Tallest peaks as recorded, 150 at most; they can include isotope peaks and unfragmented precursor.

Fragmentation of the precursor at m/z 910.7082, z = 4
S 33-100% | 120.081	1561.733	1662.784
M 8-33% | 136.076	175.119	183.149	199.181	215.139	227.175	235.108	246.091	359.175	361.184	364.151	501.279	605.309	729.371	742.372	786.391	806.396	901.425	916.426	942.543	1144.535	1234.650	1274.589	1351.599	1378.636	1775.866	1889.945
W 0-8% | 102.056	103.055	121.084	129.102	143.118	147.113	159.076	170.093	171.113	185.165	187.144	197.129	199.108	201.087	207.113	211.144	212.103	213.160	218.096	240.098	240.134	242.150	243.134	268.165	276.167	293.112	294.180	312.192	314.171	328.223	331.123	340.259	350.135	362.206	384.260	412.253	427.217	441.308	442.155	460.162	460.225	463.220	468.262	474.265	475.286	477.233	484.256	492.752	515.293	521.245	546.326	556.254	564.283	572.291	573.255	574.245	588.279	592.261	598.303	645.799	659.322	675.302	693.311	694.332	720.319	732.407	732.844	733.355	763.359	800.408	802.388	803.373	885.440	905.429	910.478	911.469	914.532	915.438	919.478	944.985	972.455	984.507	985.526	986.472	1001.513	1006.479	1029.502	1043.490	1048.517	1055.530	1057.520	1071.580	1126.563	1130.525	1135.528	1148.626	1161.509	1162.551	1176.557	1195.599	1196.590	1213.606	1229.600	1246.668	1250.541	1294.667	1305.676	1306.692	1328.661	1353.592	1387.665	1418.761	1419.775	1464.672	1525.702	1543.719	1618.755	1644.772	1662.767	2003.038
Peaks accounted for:
immonium E	102.056
immonium F	120.081
immonium F isotope	121.084
immonium Y	136.076
IG-CO internal	143.118
IG internal	171.113
y1	175.119
PL-CO internal	183.149
TL-CO internal	187.144
TL-H2O internal	197.129
TP internal	199.108
LL-CO internal	199.181
AE internal	201.087
a2	207.113
PL internal	211.144
TL internal	215.139
LL internal	227.175
b2	235.108
EL internal	243.134
ITP-H2O internal	294.180
ITP internal	312.192
AEL internal	314.171
TLL internal	328.223
QSD internal	331.123
ILL internal	340.259
SDF internal	350.135
y3	361.184
b3	364.151
PLTD internal	427.217
LLIT internal	441.308
SDFI internal	463.220
y4	474.265
b4	477.233
y13 3+	521.245
b5-H2O	574.245
y5-NH3	588.279
b5	592.261
y5	605.309
b6-H2O	675.302
b6	693.311
y12 2+	732.844
y6	742.372
b7	806.396
y7	905.429
b8	919.478
y16 2+	944.985
y17 2+	1001.513
y8	1006.479
b9	1048.517
y9	1135.528
y10	1250.541
y11	1351.599
b12	1378.636
y12	1464.672
b13	1525.702
y13-H2O	1543.719
y13	1561.733
y14-H2O	1644.772
y14	1662.784
y15	1775.866
Peptide: YAELDTLLEQSDFILLITPLTDETYHMIGER (confidence 99%)
Modified residues: none
Precursor error: -0.8 ppm
Share of listed intensity explained: 57%
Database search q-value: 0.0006

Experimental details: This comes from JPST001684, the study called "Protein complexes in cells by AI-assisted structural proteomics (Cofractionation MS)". The sample under study is from Bacillus subtilis subsp. subtilis str. 168. Conditions of this sample: strain: 168. Proteins were subjected to digestion with trypsin. Instrument used: Q Exactive.